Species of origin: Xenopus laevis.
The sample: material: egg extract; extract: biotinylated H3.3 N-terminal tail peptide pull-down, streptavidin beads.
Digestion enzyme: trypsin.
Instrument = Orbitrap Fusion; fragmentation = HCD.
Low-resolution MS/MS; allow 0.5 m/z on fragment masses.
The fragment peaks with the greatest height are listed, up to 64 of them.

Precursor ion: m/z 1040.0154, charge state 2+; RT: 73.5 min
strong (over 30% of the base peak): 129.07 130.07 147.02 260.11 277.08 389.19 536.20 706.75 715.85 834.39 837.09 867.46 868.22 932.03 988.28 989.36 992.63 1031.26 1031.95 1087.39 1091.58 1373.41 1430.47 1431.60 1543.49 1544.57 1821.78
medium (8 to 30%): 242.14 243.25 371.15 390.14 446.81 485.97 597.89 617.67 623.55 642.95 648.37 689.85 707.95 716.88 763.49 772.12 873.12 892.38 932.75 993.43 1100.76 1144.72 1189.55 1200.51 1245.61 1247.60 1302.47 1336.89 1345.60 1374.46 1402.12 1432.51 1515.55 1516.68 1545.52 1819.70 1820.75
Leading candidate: TDELREEDVGTGAGLFEIK
Estimated confidence: high
Calculated mass: 2078.0168 Da
Error: -0.3 ppm
Cleavages seen: 13 of 18
Precursor neutral mass: 2078.016 Da
Labelled peaks: 147.02 -> y1+ +K, 260.11 -> y2+ +I, 389.19 -> y3+ +E, 536.20 -> y4+ +F, 834.39 -> y8+, 992.63 -> y10+ +GT, 1091.58 -> y11+ +V, 867.46 -> y16++, 932.03 -> y17++ +E, 873.12 -> b7+, 988.28 -> b8+ +D, 1087.39 -> b9+ +V, 1245.61 -> b11+ +GT, 1302.47 -> b12+ +G, 1373.41 -> b13+ +A, 1430.47 -> b14+ +G, 715.85 -> b14++, 1543.49 -> b15+ +L, 1819.70 -> b17+ +FE, 129.07 -> y1-H2O+, 242.14 -> y2-H2O+, 371.15 -> y3-H2O+, 1189.55 -> y12-NH3+, 1345.60 -> a13+, 1515.55 -> a15+, 1031.26 -> prec-H2O++, 1031.95 -> prec-NH3++, 989.36 -> b8+ M+1, 993.43 -> y10+ M+1, 1374.46 -> b13+ M+1, 1431.60 -> b14+ M+1, 1544.57 -> b15+ M+1, 1820.75 -> b17+ M+1